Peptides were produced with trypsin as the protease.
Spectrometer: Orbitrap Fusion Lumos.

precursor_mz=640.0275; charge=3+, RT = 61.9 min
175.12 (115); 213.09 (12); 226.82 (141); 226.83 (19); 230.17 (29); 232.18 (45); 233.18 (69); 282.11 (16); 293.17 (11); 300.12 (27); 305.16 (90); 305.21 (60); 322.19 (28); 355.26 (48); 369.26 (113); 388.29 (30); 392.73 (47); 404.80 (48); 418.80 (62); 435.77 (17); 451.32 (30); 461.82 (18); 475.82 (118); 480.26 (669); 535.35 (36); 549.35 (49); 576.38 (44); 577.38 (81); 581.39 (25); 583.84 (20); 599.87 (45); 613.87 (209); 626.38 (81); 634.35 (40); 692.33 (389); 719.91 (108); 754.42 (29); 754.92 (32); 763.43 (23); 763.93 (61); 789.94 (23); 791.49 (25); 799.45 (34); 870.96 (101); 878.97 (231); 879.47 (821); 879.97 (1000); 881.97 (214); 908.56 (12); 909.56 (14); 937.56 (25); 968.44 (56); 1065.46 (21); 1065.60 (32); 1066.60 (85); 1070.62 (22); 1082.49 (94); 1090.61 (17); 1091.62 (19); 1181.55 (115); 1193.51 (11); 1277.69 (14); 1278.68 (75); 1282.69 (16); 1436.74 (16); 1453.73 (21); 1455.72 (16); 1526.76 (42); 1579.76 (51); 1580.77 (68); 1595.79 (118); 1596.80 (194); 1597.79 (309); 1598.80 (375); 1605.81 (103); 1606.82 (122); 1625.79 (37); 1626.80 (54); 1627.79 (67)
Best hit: [+304.2071]-K[+304.2071]VNFEPDSAFR
Posterior probability: 99%
Modified residues: a TMTpro tag on the N-terminus and a TMTpro tag on K1
Molecular formula: C75[13C]14H138N18[15N]4O24
Calculated monoisotopic mass: 1917.0605 Da
Neutral mass: 1917.061 Da
Order not shown by the fragments: P6-D7
Fragment ions:
- 175.12: y1
- 282.11: internal PDS-H2O
- 300.12: internal PDS
- 305.16: y2-NH3
- 305.21: tag ion
- 322.19: y2
- 369.26: b1²⁺
- 418.80: b2²⁺
- 475.82: b3²⁺
- 480.26: y4
- 549.35: b4²⁺
- 613.87: b5²⁺
- 634.35: parent-NH3³⁺
- 692.33: y6
- 719.91: b7²⁺
- 754.42: b8-H2O²⁺
- 754.92: b8-NH3²⁺
- 763.43: b8²⁺
- 789.94: b9-H2O²⁺
- 968.44: y8
- 1065.46: y9-NH3
- 1082.49: y9
- 1181.55: y10